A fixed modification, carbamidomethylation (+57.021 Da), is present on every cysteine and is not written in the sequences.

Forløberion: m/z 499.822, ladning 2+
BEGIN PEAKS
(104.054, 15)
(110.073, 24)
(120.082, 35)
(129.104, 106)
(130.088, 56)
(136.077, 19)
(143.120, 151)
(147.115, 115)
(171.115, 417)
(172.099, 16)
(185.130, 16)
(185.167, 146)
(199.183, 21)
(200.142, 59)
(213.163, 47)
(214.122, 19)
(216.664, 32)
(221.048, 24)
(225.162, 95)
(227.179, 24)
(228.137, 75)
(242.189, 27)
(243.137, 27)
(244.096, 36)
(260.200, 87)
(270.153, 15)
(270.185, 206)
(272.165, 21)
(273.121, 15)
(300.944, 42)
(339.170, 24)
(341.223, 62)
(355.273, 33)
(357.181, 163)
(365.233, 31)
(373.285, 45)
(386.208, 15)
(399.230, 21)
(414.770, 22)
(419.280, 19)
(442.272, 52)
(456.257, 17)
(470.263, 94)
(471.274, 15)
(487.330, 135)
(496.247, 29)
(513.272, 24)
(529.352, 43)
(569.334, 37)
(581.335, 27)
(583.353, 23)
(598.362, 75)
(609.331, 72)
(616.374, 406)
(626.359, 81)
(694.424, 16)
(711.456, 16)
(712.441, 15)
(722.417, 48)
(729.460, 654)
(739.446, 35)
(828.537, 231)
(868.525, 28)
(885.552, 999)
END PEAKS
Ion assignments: 129.104 [y1-H2O] | 130.088 [y1-NH3] | 143.120 [a2] | 147.115 [y1] | 171.115 [b2] | 185.167 [int VI-CO] | 199.183 [int LL-CO] | 200.142 [int NL-CO] | 213.163 [int VI] | 227.179 [int LL] | 228.137 [int NL] | 242.189 [a3] | 243.137 [int IE] | 244.096 [int EN] | 260.200 [y2] | 270.185 [b3] | 339.170 [int IEN-H2O] | 341.223 [int NLL] | 355.273 [y3-H2O] | 357.181 [int IEN] | 365.233 [y6++] | 373.285 [y3] | 399.230 [int GVIE] | 414.770 [y7++] | 470.263 [int IENL] | 487.330 [y4] | 598.362 [y5-H2O] | 609.331 [b6-NH3] | 616.374 [y5] | 626.359 [b6] | 711.456 [y6-H2O] | 722.417 [b7-NH3] | 729.460 [y6] | 739.446 [b7] | 828.537 [y7] | 868.525 [y8-NH3] | 885.552 [y8]
Leading candidate: IGVIENLLK (confident, 99%)
PTMs: none
Formula: C46H83N11O13
Calculated mass: 997.6172 Da
Backbone bonds with an ion: 8 of 8
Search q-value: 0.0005
Measured neutral mass: 997.629 Da
Residues whose order the peaks leave open: none

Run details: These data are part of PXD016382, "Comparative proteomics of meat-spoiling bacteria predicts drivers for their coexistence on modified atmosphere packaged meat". The protease used was trypsin. Instrument: Q Exactive HF-X, HCD.